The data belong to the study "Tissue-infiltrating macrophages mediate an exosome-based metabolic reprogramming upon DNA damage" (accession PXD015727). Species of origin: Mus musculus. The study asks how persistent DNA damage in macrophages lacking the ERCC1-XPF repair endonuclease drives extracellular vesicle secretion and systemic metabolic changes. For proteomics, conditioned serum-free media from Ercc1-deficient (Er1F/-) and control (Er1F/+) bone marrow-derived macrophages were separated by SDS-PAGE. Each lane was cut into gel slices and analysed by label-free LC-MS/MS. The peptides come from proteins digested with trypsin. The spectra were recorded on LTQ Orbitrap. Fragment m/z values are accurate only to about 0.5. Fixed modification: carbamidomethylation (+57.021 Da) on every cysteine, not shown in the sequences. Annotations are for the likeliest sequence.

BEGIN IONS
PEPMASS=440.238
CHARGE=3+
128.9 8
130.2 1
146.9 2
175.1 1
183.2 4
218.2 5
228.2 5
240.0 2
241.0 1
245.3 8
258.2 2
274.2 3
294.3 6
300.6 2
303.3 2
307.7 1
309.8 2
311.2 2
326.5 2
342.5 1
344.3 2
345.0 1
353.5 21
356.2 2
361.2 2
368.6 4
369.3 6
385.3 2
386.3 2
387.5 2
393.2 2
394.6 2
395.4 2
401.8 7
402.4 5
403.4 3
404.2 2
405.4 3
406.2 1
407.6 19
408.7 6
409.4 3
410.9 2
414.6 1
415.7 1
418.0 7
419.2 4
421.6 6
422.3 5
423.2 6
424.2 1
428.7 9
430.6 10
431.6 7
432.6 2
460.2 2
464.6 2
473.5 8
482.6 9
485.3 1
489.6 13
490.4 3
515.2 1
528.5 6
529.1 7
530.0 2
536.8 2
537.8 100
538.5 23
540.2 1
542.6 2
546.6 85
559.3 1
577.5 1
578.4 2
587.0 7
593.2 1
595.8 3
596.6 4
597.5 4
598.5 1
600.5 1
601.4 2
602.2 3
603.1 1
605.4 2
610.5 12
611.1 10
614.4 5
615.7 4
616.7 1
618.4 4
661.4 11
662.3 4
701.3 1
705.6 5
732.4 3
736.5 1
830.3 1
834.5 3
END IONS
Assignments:
546.6 y9++
353.5 y6++
407.6 y10+++ or b7-NH3++
489.6 y4+
610.5 y10++
482.6 y8++
245.3 y4++
228.2 b2+
614.4 b5+
618.4 y5+
490.4 y4+ isotope
834.5 y7+
303.3 y2+
356.2 b3+
First choice: VKQEESESVRK (near certain)
Modified residues: none
Formula: C54H95N17O21
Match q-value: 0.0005
From protein: Platelet-activating factor acetylhydrolase (Pla2g7, Q60963)
Order not fixed by the main ion series: S8-V9, R10-K11